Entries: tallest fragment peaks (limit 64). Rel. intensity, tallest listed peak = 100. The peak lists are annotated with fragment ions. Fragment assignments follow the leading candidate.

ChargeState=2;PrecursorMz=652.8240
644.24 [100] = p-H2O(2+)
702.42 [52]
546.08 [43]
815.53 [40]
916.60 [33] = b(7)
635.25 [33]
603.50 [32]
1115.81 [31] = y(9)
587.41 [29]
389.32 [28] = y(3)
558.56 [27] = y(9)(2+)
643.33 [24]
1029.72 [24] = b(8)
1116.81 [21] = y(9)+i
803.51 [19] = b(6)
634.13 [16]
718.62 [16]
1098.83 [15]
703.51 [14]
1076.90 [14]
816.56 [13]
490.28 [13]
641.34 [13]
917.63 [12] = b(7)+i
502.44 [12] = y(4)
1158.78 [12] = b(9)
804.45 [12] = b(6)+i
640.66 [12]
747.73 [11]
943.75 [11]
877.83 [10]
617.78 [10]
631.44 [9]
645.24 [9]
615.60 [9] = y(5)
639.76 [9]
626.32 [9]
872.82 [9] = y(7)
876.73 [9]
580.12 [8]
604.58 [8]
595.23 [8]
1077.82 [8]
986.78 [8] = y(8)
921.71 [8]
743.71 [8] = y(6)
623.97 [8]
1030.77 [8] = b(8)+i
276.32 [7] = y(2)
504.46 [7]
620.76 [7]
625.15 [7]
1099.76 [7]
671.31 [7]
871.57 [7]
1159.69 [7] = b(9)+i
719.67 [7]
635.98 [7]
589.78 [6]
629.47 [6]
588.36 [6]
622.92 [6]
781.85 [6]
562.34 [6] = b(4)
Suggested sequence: (ac)-M(ox)ENEQLLLEK
Conf.: firm
Alternative assignments: -
Formula: C55H93N13O21S
Theoretical neutral mass: 1303.6330 Da
Error: +0.4 ppm
Bond coverage: 9 of 9
Observed mass: 1303.633 Da
Order taken from the database: none

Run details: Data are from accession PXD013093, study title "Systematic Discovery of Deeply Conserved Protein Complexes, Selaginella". Organism of origin: Selaginella moellendorffii. The sample: run type: fraction series; material: green tissue; extract: native protein extract, size exclusion chromatography; fraction: SEC fraction 06. Digestion enzyme: trypsin. MS/MS acquired on Orbitrap Fusion Lumos. Fragment masses are of low resolution, good to about 0.5 m/z.